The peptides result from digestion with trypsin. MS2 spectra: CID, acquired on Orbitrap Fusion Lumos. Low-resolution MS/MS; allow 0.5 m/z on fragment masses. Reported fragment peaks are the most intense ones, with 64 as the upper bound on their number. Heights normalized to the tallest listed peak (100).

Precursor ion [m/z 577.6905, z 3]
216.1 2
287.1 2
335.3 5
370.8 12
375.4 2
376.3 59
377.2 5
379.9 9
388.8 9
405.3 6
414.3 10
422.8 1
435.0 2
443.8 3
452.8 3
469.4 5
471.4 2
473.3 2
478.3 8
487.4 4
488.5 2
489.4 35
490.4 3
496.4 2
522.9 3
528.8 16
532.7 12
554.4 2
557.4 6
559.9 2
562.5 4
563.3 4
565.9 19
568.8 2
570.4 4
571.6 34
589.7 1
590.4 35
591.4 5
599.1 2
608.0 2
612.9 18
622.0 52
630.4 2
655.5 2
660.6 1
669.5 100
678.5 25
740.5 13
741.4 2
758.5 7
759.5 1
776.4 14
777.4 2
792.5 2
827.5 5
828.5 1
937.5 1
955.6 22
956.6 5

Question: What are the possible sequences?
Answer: [TMT6plex]-LQVVASQWTLK[TMT6plex] (0.99)

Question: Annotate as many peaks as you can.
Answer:
  370.8 b5^2
  376.3 y1
  377.2 y1 13C
  388.8 y4^2
  405.3 b6-H2O^2
  414.3 b6^2
  443.8 y5-H2O^2
  452.8 y5^2
  469.4 b7-H2O^2
  478.3 b7^2
  487.4 y6-H2O^2
  489.4 y2
  490.4 y2 13C
  496.4 y6^2
  522.9 y7-H2O^2
  562.5 b8-H2O^2
  570.4 b3
  571.6 b8^2
  590.4 y3
  591.4 y3 13C
  612.9 b9-H2O^2
  622.0 b9^2
  669.5 b4 or b10-H2O^2
  678.5 b10^2
  740.5 b5
  741.4 b5 13C
  758.5 y4-H2O
  759.5 y4-H2O 13C
  776.4 y4
  777.4 y4 13C
  827.5 b6
  828.5 b6 13C
  955.6 b7
  956.6 b7 13C